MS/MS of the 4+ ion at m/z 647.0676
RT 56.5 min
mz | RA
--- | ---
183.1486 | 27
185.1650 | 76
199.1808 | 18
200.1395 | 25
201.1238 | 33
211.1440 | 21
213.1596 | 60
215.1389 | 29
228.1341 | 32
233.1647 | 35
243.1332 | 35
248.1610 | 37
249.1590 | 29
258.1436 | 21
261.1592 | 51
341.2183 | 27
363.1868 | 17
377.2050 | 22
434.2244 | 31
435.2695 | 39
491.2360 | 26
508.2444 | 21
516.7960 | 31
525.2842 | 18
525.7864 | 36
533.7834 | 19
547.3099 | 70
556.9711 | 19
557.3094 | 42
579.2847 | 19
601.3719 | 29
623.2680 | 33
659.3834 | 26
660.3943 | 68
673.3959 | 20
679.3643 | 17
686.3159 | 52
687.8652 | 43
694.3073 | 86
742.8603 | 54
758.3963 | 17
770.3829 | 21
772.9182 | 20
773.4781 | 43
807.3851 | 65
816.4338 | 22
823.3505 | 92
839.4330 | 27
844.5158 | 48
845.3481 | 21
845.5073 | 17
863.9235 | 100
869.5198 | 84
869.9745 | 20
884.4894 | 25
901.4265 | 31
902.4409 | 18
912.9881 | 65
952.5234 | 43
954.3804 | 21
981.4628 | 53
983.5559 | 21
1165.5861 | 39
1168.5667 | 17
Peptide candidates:
  KEWIKPIMFSGGIGSMEADMTEK (confidence 90%)
PTMs: none
Elemental formula: C114H181N27O35S3
Precursor error: +1.4 ppm
Intensity explained: 18%
Species: Psylliodes chrysocephalus
Residues the ladder does not order: K1-E2, W3-I4, K5-G12, I13-G14, T21-K23
Annotation: y3+ = 377.2050 | y4+ = 508.2444 | y5+ = 623.2680 | y6+ = 694.3073 | y7+ = 823.3505 | y8+ = 954.3804 | b2+ = 258.1436 | b4+ = 557.3094 | b12++ = 687.8652 | b14++ = 772.9182 | b15++ = 816.4338
Likely interfering peptide: ISEITHANDIALIIADTK [z=3] - b2+ = 201.1238 | y2+ = 248.1610 | y3+ = 363.1868 | y4+ = 434.2244 | y5+ = 547.3099 | y6+ = 660.3943 | y7+ = 773.4781 | y8+ = 844.5158 | b9+ = 981.4628 | b11+ = 1165.5861

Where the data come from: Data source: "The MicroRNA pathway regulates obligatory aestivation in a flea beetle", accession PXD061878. Sample species: Psylliodes chrysocephalus. The sample: material: whole body, adult females (pool of 4). Proteolysis: trypsin. For these measurements the instrument was Q Exactive and fragmentation was done by HCD.